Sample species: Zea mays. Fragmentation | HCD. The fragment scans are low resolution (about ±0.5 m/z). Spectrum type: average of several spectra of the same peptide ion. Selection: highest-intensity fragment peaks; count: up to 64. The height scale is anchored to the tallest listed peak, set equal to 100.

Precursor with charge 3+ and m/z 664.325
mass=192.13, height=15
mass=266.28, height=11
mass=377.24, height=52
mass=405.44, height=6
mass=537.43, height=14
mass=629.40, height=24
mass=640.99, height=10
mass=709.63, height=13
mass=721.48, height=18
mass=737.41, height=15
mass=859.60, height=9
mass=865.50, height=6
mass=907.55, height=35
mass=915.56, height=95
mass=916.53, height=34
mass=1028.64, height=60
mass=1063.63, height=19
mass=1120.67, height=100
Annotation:
- 537.43: y4
- 640.99: b12 2+
- 915.56: y8
- 916.53: y8 M+1
- 1028.64: y9
Top candidate: GSSHETHQVLGFSSYQVK
Certainty: 60%